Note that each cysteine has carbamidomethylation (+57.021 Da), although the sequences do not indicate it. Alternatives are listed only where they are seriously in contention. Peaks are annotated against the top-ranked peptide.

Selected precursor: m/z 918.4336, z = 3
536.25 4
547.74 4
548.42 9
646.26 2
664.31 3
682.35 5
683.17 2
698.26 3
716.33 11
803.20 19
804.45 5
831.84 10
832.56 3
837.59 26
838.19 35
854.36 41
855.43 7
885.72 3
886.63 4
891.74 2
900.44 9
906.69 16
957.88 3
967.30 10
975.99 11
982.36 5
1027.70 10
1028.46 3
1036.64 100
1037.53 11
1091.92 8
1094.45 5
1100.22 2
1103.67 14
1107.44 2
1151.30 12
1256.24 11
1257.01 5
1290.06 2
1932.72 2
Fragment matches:
m/z 548.42: y4
m/z 803.20: y7
m/z 1107.44: y10
m/z 1036.64: y20²⁺
m/z 1151.30: y22²⁺
m/z 1256.24: y24²⁺
m/z 838.19: y24³⁺
m/z 682.35: b6
m/z 975.99: b19²⁺
m/z 1103.67: b22²⁺
m/z 1290.06: b25²⁺
m/z 1027.70: y20-H2O²⁺
m/z 831.84: y24-H2O³⁺
m/z 536.25: b5-H2O
m/z 1094.45: b22-H2O²⁺
m/z 967.30: b19-H2O²⁺ or b19-NH3²⁺
m/z 1091.92: y21-NH3²⁺ or y21-H2O²⁺
m/z 683.17: b6 13C
Leading candidate: ELPLTQPPSAHSSITSGSCPGTPEM[Oxidation]R
Reliability: strong
Modifications: oxidation on M25
Formula: C114H185N33O42S2
Monoisotopic mass: 2752.2796 Da
Share of listed intensity explained: 62%
Protein match: Protein TANC2 (TANC2, Q9HCD6)
Taxon: Homo sapiens
Stretches of unproven order: E1-L2, P3-L4, T5-Q6, P7-S16, G17-C19, P20-T22, P23-M25

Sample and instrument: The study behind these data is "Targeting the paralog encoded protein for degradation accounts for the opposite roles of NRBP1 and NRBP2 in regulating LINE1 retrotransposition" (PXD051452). Sample from Homo sapiens. Experimental condition: strain: MCF-7; material: cells; extract: immunoprecipitate, in-gel trypsin digest. Enzymatic digestion was performed using trypsin. The fragment scans are low resolution (about ±0.5 m/z).